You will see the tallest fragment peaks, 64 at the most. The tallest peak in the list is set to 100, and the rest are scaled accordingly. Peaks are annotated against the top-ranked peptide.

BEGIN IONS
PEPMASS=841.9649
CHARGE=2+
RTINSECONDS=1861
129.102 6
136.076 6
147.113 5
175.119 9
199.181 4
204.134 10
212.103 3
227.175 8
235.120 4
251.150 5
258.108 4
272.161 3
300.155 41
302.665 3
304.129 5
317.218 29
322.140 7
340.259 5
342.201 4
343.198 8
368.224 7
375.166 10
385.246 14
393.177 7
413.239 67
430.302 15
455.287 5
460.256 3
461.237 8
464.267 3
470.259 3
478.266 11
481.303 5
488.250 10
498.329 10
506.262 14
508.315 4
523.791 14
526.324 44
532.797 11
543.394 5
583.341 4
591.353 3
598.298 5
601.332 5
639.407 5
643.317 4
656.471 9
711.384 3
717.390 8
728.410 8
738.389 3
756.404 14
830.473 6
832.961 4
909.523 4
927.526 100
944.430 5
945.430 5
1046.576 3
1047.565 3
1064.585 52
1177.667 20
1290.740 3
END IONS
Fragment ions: imm(Y) (136.076), y1 (175.119), internal LI-CO (199.181), internal LI (227.175), internal HP (235.120), internal IH (251.150), b3-H2O (304.129), b3 (322.140), internal GTAL (343.198), b4-H2O (375.166), b4 (393.177), y9++ (464.267), a5 (478.266), b5-H2O (488.250), b5 (506.262), y10-H2O++ (523.791), y10++ (532.797), b6-H2O (601.332), y7 (717.390), a7 (728.410), b7-H2O (738.389), b7 (756.404), y8 (830.473), precursor-H2O++ (832.961), y9-H2O (909.523), y9 (927.526), y10-H2O (1046.576), y10-NH3 (1047.565), y10 (1064.585), y11 (1177.667)
Likeliest peptide: YGTALIHPLSSGTPLR
Confidence: 0.99
Formula: C76H123N21O22
Intensity explained: 51%
Precursor neutral mass: 1681.915 Da
Order taken from the database: Y1-T3, S10-L15

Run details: The sample derives from Echinococcus multilocularis. Conditions of this sample: material: metacestode vesicle tissue; method: nanoLC C18, Q Exactive, data-dependent label-free. Peptides were produced with trypsin as the protease. Fragmentation | HCD.